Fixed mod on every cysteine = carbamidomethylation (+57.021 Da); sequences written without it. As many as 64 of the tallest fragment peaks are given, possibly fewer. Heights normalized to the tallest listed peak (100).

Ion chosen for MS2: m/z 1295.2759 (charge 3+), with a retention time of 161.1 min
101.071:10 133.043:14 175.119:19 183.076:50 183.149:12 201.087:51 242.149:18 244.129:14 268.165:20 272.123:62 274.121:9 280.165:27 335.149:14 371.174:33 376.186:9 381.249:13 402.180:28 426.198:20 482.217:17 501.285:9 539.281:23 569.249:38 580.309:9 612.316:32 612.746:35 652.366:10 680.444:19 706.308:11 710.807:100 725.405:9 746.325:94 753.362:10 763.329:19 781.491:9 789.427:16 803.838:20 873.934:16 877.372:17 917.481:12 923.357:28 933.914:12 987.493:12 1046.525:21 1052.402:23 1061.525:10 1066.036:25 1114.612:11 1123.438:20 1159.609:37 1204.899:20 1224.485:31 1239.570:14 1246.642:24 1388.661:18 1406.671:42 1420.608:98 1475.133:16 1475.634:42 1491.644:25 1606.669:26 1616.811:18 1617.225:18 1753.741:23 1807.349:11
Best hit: (+42.01)-SAAPGLLHQELSCPLCLQLFDAPVTAECGHSFCR - 0.99
Molecular formula: C167H259N47O52S4; Precursor mass error: +2.8 ppm; Organism: Homo sapiens; Precursor neutral mass: 3882.806 Da; Stretches of unproven order: S1-A2, P4-G5, P14-L15, C16-Q18, P23-V24
Fragment matches:
  710.807 y12^2
  1420.608 y12
  746.325 y13^2
  272.123 b3
  201.087 b2
  183.076 b2-18
  1406.671 b13
  569.249 y4
  1159.609 b11
  612.746 y10^2
  371.174 internal CPL
  612.316 internal PLCLQ
  1224.485 y10
  923.357 y7
  402.180 internal CLQ
  1606.669 y14
  1066.036 b19^2
  1491.644 y13
  1246.642 b12
  1052.402 y8
  539.281 b6
  1753.741 y15
  1046.525 b10
  1204.899 y31^3
  1123.438 y9
  268.165 internal PGL
  803.838 y14^2
  426.198 b5
  763.329 y6
  175.119 y1
  242.149 internal LQ
  1616.811 b15
  1388.661 b13-18
  482.217 y3
  877.372 y15^2
  789.427 b8
  335.149 y2
  244.129 a3
  1239.570 y21^2
  133.043 immonium C(cam)
  381.249 internal PGLL
  933.914 y16^2
  917.481 b9
  706.308 y5
  652.366 b7
  101.071 immonium Q
  725.405 internal PLCLQL
  274.121 internal LC
  580.309 b11^2
  376.186 internal LFD

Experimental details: In terms of species, the sample is from Homo sapiens. The peptides come from proteins digested with trypsin. Acquired with HCD fragmentation.